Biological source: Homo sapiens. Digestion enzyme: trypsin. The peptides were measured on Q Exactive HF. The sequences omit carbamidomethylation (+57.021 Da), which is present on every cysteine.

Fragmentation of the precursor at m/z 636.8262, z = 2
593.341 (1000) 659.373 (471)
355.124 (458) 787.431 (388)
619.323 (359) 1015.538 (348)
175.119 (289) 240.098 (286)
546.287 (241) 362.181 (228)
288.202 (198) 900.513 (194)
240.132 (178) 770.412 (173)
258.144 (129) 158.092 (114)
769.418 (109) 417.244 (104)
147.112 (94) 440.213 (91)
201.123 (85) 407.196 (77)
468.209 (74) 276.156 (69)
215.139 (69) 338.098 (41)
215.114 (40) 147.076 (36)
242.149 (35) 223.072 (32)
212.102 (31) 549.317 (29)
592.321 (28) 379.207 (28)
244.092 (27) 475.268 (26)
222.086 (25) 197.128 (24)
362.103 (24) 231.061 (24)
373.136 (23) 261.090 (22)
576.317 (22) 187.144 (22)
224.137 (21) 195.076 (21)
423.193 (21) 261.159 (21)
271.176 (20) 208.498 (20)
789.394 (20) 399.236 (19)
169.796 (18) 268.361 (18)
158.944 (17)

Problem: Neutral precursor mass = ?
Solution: It comes to 1271.638 Da, via (m/z − 1.00728) × 2.

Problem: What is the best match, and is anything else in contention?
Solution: EQDLQLEELR, near certain, 99%

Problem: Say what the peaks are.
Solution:
158.09 → y1-NH3
175.12 → y1
240.10 → b2-H2O
242.15 → internal LQ
244.09 → internal QD
271.18 → y2-NH3
288.20 → y2
355.12 → b3-H2O
373.14 → b3
399.24 → y3-H2O
417.24 → y3
468.21 → b4-H2O
546.29 → y4
659.37 → y5
769.42 → y6-H2O
787.43 → y6
900.51 → y7
1015.54 → y8